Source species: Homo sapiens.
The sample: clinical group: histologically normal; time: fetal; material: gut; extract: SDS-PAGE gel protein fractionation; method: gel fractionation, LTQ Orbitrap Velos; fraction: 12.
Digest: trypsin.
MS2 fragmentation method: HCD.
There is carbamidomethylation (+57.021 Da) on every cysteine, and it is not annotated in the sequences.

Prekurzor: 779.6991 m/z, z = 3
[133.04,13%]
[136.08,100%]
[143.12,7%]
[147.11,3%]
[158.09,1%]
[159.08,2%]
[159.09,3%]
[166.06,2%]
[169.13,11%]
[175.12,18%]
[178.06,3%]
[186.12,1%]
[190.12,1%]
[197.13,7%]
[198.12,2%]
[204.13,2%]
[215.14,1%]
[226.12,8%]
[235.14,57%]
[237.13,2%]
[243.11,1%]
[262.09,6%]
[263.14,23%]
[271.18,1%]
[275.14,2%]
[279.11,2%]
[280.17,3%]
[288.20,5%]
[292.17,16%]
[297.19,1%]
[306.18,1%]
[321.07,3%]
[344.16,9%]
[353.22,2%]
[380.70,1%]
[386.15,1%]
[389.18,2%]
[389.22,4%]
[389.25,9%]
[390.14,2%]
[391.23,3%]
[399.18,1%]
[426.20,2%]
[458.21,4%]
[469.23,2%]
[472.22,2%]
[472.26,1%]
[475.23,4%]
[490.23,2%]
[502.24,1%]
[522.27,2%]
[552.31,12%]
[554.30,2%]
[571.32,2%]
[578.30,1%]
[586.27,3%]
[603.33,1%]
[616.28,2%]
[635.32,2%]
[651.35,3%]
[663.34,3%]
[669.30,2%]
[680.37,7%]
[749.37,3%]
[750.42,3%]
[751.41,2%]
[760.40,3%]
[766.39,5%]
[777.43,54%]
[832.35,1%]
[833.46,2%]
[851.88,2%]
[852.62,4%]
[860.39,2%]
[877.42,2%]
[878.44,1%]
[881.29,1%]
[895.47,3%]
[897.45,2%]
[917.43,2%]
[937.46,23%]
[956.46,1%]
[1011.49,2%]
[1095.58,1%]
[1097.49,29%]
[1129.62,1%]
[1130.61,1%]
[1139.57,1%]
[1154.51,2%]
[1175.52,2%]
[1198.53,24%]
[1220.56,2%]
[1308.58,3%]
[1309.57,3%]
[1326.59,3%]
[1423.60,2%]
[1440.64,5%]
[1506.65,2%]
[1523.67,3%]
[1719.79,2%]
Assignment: YVYKPVM[Oxidation]NQTCCPQYTIR (very high, 99%)
Calculated monoisotopic mass: 2336.0752 Da
Matched intensity: 84%
Bonds covered: 16 of 17
Protein: Arginyl-tRNA--protein transferase 1 (ATE1, O95260)
Position in protein: 61-78
Organism: Homo sapiens
Precursor neutral mass: 2336.075 Da
Residues whose order the peaks leave open: Y1-V2
Interpreted peaks:
imm C(cam) 133.04
imm Y 136.08
y1-NH3 158.09
PV-CO internal 169.13
y1 175.12
y3-H2O^2 186.12
PV internal 197.13
PQ-CO internal 198.12
TI internal 215.14
PQ internal 226.12
a2 235.14
NQ internal 243.11
M[Oxidation]N internal 262.09
b2 263.14
y2-NH3 271.18
y2 288.20
YK internal 292.17
CC internal 321.07
PVM[Oxidation] internal 344.16
y6-NH3^2 380.70
CPQ internal 386.15
PQY internal 389.18
y6^2 389.22
y3 389.25
M[Oxidation]NQ internal 390.14
VYK internal 391.23
b3 426.20
PVM[Oxidation]N internal 458.21
y7^2 469.23
KPVM[Oxidation] internal 472.26
PQYT internal 490.23
y4 552.31
b4 554.30
PVM[Oxidation]NQ internal 586.27
b5 651.35
y5-NH3 663.34
y5 680.37
b6 750.42
y6-NH3 760.40
y6 777.43
b7-CH4SO 833.46
b7 897.45
y7 937.46
b8 1011.49
y8 1097.49
y9 1198.53
y10-H2O 1308.58
y10-NH3 1309.57
y10 1326.59
y11-NH3 1423.60
y11 1440.64
y12-CH4SO 1523.67
y14-CH4SO 1719.79